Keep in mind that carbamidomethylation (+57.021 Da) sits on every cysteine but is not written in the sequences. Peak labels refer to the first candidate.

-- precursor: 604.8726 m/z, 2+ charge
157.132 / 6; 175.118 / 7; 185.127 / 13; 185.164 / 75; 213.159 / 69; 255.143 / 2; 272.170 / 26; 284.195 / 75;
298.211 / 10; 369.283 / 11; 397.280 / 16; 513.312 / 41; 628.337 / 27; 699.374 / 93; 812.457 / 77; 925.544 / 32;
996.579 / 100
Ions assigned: y9 (996.579); y6 (699.374); y7 (812.457); b3 (284.195); a2 (185.164); b2 (213.159); y4 (513.312); y8 (925.544); y5 (628.337); y2 (272.170); b4 (397.280); AL internal (185.127); a4 (369.283); ALL internal (298.211); y1 (175.118); AL-CO internal (157.132); y2-NH3 (255.143)
Candidate: IVALLADQLPR - secure
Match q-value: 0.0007
Order not fixed by the main ion series: I1-V2, Q8-L9

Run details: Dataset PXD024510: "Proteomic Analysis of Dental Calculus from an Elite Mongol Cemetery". Recorded for this sample: organism: Homo sapiens; material: dental calculus (archaeological); extract: SP3 protein extraction, trypsin digest. The peptides come from proteins digested with trypsin. MS instrument: Q Exactive.